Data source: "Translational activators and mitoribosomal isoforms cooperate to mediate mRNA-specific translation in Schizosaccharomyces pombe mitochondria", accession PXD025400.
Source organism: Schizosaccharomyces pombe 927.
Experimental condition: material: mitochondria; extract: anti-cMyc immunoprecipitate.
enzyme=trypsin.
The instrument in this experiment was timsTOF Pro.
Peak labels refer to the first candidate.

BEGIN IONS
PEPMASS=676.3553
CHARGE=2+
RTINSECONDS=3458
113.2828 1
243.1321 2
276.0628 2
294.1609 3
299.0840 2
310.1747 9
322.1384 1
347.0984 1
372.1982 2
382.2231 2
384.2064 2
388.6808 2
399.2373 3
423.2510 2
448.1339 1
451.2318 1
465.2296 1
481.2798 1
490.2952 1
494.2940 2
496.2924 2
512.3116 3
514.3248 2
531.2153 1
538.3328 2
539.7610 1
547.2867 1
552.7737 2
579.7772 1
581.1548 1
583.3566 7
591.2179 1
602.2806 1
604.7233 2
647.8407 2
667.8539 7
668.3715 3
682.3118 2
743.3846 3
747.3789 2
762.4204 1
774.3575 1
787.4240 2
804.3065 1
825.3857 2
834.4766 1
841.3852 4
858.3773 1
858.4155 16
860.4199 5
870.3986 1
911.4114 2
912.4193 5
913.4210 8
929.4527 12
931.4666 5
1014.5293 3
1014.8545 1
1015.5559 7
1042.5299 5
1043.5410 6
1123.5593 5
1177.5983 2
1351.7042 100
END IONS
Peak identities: {"310.1747": "y2", "494.2940": "y4", "399.2373": "b3", "512.3116": "b4", "583.3566": "b5", "743.3846": "b6", "372.1982": "b6(2+)", "858.4155": "b7", "929.4527": "b8", "465.2296": "b8(2+)", "1042.5299": "b9", "1177.5983": "y10-H2O", "841.3852": "b7-NH3", "912.4193": "b8-NH3", "667.8539": "prec-NH3(2+)", "1351.7042": "prec", "1043.5410": "b9 iso1"}
Candidate sequences:
1. RLELAC[Carbamidomethyl]DALYK (99%)
Monoisotopic mass: 1350.6966 Da; Precursor mass error: -0.4 ppm; Bonds covered: 7 of 10; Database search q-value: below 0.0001; Protein match: Pyruvate dehydrogenase E1 component subunit alpha, mitochondrial (pda1, Q10489); Position in protein: 90-100; Taxon: Schizosaccharomyces pombe